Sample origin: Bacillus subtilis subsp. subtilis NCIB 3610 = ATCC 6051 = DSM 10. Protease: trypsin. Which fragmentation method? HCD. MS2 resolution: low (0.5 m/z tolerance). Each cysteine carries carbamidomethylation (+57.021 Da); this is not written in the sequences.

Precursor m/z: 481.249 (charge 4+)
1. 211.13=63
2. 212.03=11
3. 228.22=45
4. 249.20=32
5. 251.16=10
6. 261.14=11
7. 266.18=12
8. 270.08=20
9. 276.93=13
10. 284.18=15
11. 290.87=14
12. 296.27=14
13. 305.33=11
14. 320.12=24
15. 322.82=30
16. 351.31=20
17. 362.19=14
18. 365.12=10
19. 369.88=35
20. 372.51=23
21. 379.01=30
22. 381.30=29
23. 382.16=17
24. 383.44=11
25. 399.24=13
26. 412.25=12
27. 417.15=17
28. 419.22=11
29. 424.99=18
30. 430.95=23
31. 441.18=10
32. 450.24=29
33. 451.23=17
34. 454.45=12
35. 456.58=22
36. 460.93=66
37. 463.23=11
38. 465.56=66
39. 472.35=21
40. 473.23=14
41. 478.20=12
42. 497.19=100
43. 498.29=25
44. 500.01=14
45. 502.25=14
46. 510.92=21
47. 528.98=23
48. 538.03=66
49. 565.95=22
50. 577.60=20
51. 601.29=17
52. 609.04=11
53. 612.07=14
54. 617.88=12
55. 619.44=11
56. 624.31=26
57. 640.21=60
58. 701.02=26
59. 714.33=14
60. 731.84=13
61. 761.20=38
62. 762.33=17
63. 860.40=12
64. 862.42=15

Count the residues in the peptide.
A total of 17 residues.

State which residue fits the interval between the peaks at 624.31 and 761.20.
Peak-to-peak difference 136.89; matches histidine (H), residue mass 137.06.

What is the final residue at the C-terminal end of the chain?
Lysine (K).

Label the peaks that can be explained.
497.19: b5+; 538.03: y9++; 640.21: y11++; 228.22: b2+; 761.20: y6+; 249.20: b5++; 379.01: y3-H2O+; 624.31: y5+; 701.02: b7+; 498.29: b5+ isotope; 351.31: b7++; 762.33: y6+ isotope; 284.18: y2+; 860.40: y7+

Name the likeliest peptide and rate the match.
ARPGDM(+15.99)GFDVVHLNLHK
Match confidence: 99%

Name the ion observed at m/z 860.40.
m/z 860.40 is due to y7+, that is, the last 7 residues (VHLNLHK), charge 1+.